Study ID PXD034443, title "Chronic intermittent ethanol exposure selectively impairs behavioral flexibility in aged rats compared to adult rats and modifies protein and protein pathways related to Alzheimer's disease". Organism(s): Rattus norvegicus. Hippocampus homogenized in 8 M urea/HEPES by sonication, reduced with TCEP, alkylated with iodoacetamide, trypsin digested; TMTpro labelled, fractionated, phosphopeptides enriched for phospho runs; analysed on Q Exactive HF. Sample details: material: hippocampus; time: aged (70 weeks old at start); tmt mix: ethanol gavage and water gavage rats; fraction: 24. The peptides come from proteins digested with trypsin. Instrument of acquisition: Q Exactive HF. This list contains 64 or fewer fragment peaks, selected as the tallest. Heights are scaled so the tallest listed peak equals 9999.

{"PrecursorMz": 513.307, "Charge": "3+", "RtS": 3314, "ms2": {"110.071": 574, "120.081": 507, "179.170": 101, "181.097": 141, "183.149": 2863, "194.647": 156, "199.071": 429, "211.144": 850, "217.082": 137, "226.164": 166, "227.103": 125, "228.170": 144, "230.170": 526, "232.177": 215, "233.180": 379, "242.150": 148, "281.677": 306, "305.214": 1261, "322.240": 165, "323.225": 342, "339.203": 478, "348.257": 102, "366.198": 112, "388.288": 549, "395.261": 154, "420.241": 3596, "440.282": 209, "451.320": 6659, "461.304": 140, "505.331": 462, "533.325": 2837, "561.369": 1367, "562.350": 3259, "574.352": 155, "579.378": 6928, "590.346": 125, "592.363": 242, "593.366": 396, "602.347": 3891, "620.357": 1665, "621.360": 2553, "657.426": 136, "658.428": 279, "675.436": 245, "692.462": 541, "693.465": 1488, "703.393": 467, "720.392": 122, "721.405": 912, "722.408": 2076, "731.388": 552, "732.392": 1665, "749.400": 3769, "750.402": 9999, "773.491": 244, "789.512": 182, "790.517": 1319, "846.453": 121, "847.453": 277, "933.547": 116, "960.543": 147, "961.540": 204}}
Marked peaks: y1 +K(+304.21) (451.320) | y1++ (226.164) | y2 +Q (579.378) | y3 +L (692.462) | y4 +P (789.512) | y4++ (395.261) | b1 +(+304.21)-D (420.241) | b2 +L (533.325) | b3 +S (620.357) | b4 +E (749.400) | b5 +P (846.453) | y2-H2O (561.369) | y2-NH3 (562.350) | y2-NH3++ (281.677) | y3-NH3 (675.436) | b3-H2O (602.347) | b4-H2O (731.388) | a2 (505.331) | a3 (592.363) | a4 (721.405) | internal-PL-CO (183.149) | internal-SE-H2O (199.071) | internal-PL (211.144) | internal-SE (217.082) | internal-EP (227.103) | internal-LQ (242.150) | internal-PLQ (339.203) | tag ion (305.214)
Sequences that fit:
1. (+304.21)-DLSEPLQK(+304.21), 0.99
Modifications: a TMTpro tag on the N-terminus and a TMTpro tag on K8 | Formula: C56[13C]14H118N12[15N]4O21 | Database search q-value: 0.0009 | Measured neutral mass: 1536.899 Da | Residues whose order the peaks leave open: none